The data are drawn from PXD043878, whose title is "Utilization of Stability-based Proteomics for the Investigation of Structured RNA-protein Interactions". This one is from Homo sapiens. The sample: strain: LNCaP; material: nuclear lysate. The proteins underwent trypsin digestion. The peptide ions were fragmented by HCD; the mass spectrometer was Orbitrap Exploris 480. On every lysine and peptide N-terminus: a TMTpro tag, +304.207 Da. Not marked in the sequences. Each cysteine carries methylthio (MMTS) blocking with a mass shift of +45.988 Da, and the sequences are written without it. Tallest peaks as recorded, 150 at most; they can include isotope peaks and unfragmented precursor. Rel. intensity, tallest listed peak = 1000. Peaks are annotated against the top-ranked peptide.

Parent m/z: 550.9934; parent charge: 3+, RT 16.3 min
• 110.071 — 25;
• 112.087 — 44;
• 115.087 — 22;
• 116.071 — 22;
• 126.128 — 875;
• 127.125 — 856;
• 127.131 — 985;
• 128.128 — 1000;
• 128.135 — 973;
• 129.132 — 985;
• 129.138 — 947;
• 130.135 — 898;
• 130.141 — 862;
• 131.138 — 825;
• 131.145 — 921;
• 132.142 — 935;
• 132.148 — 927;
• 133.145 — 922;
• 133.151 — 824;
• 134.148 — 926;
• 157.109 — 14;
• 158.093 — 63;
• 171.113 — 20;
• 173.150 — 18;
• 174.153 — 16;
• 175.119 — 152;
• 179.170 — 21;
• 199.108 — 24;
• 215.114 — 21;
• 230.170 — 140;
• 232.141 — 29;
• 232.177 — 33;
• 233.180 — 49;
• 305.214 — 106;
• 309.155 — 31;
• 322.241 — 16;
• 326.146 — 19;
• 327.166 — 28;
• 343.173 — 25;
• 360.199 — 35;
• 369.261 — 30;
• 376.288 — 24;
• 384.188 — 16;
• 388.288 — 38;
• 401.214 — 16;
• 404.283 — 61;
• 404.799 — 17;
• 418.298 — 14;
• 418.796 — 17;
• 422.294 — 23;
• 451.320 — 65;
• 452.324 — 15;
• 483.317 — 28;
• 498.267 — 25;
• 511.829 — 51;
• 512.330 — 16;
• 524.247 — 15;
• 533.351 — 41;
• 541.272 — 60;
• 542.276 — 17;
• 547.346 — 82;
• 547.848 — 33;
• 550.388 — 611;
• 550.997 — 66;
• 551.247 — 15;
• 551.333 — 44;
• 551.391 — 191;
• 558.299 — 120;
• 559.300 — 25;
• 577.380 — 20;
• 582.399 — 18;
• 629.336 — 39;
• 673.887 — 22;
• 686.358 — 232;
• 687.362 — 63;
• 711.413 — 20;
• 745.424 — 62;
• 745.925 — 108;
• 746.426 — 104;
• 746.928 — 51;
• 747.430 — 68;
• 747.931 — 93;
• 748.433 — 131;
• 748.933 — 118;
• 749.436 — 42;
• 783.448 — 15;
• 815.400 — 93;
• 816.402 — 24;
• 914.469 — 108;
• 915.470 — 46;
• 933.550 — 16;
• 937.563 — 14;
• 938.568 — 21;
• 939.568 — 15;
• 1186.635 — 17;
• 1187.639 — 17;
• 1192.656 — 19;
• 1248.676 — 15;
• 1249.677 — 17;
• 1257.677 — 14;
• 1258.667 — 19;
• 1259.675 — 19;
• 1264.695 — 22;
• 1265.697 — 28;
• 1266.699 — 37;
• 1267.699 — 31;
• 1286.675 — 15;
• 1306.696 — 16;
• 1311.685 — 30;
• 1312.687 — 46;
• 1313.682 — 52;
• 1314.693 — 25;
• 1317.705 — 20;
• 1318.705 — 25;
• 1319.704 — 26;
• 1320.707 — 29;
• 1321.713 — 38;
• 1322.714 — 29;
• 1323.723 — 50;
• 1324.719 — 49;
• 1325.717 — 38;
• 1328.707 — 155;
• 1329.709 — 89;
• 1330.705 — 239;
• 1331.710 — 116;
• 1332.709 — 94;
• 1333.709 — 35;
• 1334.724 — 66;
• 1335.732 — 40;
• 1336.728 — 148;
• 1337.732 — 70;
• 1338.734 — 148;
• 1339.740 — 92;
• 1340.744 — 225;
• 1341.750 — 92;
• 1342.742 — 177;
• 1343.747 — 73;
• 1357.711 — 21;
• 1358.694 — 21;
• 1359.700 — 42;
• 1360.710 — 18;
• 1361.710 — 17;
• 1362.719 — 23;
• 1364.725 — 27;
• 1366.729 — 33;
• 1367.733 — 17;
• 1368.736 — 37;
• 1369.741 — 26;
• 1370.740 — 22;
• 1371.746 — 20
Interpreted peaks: 112.087: Imm-R-NH3 | 126.128: reporter ion | 127.125: reporter ion | 127.131: reporter ion | 128.128: reporter ion | 128.135: reporter ion | 129.132: reporter ion | 129.138: reporter ion | 130.135: reporter ion | 130.141: reporter ion | 131.138: reporter ion | 131.145: reporter ion | 132.142: reporter ion | 132.148: reporter ion | 133.145: reporter ion | 133.151: reporter ion | 134.148: reporter ion | 157.109: y1-H2O | 158.093: y1-NH3 | 175.119: y1 | 215.114: y2-NH3 | 232.141: y2 | 305.214: intact tag | 309.155: int PTQ-H2O | 327.166: int PTQ | 343.173: y3-NH3 | 360.199: y3 | 369.261: b1++ | 384.188: int PTQG | 418.796: b2++ | 483.317: b3++ | 511.829: b4++ | 512.330: b4++ isotope | 541.272: y5-NH3 | 542.276: y5-NH3 isotope | 547.346: b5++ | 547.848: b5++ isotope | 550.997: p+++ | 551.333: p+++ isotope | 558.299: y5 | 559.300: y5 isotope | 629.336: y6 | 686.358: y7 | 687.362: y7 isotope | 815.400: y8 | 816.402: y8 isotope | 914.469: y9 | 915.470: y9 isotope
Best hit: KVEGAPTQGR
P(correct): 0.99
Competing matches: nothing close
Formula: C59[13C]14H125N17[15N]4O21
Theoretical neutral mass: 1649.9710 Da
Mass error: -7.6 ppm
Explained intensity: 75%
Cleavages seen: 8 of 9
From protein: Ribosome-binding protein 1 (RRBP1, Q9P2E9)
Position in protein: 281-290
Observed mass: 1649.958 Da